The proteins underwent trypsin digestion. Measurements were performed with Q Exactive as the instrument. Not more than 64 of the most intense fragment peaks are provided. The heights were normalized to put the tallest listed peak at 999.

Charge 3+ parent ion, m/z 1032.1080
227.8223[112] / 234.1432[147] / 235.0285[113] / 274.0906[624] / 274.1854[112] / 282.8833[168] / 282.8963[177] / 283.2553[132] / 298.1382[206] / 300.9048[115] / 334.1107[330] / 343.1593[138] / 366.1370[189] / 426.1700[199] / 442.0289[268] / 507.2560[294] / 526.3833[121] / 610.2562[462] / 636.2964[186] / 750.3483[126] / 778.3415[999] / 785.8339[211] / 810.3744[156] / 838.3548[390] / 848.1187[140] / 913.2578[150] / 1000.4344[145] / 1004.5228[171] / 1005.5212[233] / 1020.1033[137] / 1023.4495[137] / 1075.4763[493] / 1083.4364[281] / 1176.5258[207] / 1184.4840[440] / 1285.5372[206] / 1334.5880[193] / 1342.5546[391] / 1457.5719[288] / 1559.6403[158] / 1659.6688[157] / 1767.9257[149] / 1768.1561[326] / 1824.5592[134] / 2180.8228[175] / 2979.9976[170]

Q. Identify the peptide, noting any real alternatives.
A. HSSNPSPAPAETGTTTTDGTTNMSDEC[Carbamidomethyl]LSK
Match probability: 99%

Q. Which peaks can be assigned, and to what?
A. y2 234.1432, internal PAE 298.1382, b4 426.1700, y4 507.2560, b6 610.2562, y5 636.2964, a8 750.3483, b8 778.3415, y7 838.3548, b11 1075.4763, y9 1083.4364, b12 1176.5258, y10 1184.4840, y11 1285.5372, b14 1334.5880, y12 1342.5546, y13 1457.5719, y15 1659.6688